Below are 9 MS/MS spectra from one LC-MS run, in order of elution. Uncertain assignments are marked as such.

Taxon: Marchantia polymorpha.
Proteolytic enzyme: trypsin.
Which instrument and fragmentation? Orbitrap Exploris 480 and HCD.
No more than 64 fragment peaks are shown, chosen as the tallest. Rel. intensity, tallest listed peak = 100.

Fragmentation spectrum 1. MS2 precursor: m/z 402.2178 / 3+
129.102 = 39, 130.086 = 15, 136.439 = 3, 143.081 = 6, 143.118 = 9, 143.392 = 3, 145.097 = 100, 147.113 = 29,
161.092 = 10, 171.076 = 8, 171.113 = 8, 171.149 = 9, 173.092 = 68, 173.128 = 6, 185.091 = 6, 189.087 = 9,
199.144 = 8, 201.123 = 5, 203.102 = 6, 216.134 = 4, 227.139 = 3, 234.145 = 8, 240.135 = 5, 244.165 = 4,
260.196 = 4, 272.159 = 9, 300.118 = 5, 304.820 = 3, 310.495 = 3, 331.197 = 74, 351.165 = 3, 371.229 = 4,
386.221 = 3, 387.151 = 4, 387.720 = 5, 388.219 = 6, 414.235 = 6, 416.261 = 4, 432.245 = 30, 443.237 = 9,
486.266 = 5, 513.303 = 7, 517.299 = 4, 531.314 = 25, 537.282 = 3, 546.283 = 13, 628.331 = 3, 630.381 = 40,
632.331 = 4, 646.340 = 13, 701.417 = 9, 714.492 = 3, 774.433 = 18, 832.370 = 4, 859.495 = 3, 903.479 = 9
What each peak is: 147.113 [y1]; 260.196 [y2]; 517.299 [y4]; 646.340 [y5]; 774.433 [y6]; 387.720 [y6++]; 903.479 [y7]; 546.283 [y9++]; 201.123 [b2]; 129.102 [y1-H2O]; 130.086 [y1-NH3]; 371.229 [y3-NH3]; 628.331 [y5-H2O]; 443.237 [y7-H2O++]; 537.282 [y9-H2O++]; 173.128 [a2]
Best match: ISTEKEEQIK
Estimated confidence: very strong, 99%
Likely interfering peptide: TAVVTPSK (2+, m/z 401.74): 173.092 [b2]; 234.145 [y2]; 272.159 [b3]; 331.197 [y3]; 432.245 [y4]; 531.314 [y5]; 630.381 [y6]; 701.417 [y7]

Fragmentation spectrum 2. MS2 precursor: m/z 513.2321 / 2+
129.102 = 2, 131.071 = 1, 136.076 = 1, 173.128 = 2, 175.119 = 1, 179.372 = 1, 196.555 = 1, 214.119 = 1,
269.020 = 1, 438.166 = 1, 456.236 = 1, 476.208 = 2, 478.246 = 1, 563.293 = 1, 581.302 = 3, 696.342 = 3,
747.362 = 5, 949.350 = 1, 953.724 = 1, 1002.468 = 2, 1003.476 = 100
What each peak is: -
Best match: not identified

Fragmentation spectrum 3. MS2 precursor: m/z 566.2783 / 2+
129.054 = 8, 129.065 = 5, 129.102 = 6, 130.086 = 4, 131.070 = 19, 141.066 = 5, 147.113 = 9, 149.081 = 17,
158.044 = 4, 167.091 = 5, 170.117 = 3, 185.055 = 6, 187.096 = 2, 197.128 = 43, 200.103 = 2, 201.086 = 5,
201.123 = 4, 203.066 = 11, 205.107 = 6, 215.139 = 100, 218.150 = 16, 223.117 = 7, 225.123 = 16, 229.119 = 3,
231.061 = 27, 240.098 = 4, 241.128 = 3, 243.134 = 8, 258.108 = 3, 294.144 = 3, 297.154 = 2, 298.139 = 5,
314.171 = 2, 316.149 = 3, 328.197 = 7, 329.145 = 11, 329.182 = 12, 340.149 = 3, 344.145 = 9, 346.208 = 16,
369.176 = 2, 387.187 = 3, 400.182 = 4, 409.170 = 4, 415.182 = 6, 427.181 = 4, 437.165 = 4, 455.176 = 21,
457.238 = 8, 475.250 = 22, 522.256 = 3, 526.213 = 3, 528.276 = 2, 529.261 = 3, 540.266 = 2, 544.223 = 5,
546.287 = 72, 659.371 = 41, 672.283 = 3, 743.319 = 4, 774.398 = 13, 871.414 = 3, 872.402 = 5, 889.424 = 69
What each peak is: -
Best match: no reliable match
Several fragments fit a peptide of similar m/z: ELNDIAEQAK (2+, m/z 565.79): 147.113 [y1]; 218.150 [y2]; 243.134 [b2]; 346.208 [y3]; 475.250 [y4]; 546.287 [y5]; 659.371 [y6]; 774.398 [y7]

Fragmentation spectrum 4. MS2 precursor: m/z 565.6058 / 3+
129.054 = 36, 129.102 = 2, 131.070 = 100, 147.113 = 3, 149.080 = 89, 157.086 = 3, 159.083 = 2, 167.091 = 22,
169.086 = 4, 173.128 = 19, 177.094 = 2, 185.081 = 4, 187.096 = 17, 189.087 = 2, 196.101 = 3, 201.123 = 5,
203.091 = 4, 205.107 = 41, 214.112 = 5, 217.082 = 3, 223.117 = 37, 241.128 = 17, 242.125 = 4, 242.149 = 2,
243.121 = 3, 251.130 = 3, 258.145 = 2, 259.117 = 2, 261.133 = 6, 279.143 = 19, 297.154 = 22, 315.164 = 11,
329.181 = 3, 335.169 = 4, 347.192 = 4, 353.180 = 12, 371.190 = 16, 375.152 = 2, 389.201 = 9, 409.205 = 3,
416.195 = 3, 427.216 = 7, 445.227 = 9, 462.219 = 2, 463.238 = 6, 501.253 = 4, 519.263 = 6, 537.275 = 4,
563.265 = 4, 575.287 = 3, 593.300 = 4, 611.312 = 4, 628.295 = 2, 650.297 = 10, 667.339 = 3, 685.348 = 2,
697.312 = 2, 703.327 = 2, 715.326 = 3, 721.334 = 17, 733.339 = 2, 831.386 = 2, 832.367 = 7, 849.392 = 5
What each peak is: 147.113 [y1]; 347.192 [y3]; 462.219 [y4]; 563.265 [y5]; 650.297 [y6]; 721.334 [y7]; 849.392 [y8]; 201.123 [b2]; 329.181 [b3]; 733.339 [b7]; 129.102 [y1-H2O]; 258.145 [y2-H2O]; 703.327 [y7-H2O]; 831.386 [y8-H2O]; 832.367 [y8-NH3]; 416.195 [y8-H2O++]; 628.295 [b6-H2O]; 715.326 [b7-H2O]; 173.128 [a2]
Best match: SLQTDTSLQASTDAEK
Estimated confidence: strong, 90%

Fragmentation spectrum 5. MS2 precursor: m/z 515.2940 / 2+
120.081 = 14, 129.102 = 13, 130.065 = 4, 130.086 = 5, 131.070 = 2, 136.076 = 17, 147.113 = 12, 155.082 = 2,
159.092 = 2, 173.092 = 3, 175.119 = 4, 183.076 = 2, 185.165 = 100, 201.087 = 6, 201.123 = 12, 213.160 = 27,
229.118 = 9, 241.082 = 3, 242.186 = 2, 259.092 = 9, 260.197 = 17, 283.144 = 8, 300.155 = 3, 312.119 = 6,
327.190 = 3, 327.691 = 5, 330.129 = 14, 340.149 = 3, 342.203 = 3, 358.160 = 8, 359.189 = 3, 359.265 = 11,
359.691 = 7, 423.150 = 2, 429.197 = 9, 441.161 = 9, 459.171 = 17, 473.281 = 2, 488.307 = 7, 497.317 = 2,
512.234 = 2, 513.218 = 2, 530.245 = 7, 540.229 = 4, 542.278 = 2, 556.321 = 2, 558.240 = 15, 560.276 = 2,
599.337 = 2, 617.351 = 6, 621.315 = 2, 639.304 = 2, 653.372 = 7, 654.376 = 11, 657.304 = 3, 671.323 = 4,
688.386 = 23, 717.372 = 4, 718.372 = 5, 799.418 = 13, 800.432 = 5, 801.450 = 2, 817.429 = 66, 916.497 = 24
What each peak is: 147.113 [y1]; 260.197 [y2]; 359.265 [y3]; 488.307 [y4]; 617.351 [y5]; 688.386 [y6]; 817.429 [y7]; 916.497 [y8]; 213.160 [b2]; 342.203 [b3]; 542.278 [b5]; 671.323 [b6]; 129.102 [y1-H2O]; 130.086 [y1-NH3]; 242.186 [y2-H2O]; 599.337 [y5-H2O]; 799.418 [y7-H2O]; 185.165 [a2]; 173.092 [internal EA-CO]; 183.076 [internal EA-H2O]; 201.087 [internal EA]; 201.123 [internal VE-CO]; 229.118 [internal VE]; 241.082 [internal EE-H2O]; 259.092 [internal EE]; 300.155 [internal VEA]; 312.119 [internal EAE-H2O]; 330.129 [internal EAE]; 340.149 [internal EEV-H2O]; 358.160 [internal EEV]; 429.197 [internal VEAE]; 459.171 [internal EAEE]
Best match: IVEAEEVLK
Estimated confidence: very strong, 99%

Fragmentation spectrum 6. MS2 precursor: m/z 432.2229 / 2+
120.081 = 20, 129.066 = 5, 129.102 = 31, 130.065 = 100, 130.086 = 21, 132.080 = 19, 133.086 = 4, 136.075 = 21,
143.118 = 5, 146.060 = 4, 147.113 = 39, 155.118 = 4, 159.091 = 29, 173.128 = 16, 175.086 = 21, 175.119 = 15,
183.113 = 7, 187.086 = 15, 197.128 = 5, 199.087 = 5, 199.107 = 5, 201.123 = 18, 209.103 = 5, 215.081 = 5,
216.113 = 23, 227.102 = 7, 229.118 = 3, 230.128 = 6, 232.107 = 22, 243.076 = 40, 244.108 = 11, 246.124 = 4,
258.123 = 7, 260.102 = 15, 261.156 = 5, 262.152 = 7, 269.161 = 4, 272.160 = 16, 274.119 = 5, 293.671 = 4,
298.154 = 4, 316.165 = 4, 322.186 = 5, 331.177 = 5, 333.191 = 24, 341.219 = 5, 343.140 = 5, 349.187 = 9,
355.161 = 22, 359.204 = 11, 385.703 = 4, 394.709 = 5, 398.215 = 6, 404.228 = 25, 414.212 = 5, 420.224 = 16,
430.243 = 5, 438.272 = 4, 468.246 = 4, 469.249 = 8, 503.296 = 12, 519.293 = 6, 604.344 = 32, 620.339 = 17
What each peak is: -
Best match: unassigned

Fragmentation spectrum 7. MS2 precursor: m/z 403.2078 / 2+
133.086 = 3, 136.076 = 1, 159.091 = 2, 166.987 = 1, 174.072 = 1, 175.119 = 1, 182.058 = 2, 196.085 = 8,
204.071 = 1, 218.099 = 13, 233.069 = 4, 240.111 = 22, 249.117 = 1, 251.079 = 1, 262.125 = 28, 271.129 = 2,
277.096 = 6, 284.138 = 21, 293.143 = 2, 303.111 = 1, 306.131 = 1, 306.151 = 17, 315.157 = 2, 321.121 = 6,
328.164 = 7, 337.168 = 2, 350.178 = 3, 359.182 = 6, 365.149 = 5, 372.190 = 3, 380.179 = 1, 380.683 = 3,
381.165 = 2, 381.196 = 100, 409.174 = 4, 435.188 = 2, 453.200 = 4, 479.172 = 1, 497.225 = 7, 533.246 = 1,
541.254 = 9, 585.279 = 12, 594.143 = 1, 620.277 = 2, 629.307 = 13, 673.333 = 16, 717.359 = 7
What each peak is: -
Best match: none found

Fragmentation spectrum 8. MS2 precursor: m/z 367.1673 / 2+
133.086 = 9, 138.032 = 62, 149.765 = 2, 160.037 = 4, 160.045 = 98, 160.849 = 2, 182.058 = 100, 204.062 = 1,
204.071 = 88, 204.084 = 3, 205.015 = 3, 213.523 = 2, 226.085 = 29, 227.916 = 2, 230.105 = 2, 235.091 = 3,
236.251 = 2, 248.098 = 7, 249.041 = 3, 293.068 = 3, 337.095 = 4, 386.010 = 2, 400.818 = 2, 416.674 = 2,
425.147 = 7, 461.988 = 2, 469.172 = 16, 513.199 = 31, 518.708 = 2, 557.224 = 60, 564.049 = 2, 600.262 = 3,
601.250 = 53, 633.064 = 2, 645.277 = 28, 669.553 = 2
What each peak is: -
Best match: unassigned

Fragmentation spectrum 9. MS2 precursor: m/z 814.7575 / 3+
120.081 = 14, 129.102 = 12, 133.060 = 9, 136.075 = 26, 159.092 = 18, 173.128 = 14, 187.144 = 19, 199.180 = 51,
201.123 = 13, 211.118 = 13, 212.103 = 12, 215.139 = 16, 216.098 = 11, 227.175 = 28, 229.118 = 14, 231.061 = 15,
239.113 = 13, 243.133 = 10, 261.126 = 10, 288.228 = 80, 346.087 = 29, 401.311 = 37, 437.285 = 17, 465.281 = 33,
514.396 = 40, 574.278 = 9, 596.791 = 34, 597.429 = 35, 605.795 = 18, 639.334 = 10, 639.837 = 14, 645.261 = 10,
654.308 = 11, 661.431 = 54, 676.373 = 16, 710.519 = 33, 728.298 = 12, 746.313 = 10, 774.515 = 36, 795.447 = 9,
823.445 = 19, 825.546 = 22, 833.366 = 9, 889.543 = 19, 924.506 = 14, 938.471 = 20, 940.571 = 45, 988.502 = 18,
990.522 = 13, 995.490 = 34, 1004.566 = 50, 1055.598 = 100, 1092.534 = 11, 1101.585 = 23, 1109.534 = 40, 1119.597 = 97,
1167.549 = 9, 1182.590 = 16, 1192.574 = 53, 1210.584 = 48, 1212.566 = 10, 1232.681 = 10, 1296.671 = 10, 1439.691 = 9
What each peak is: -
Best match: no confident match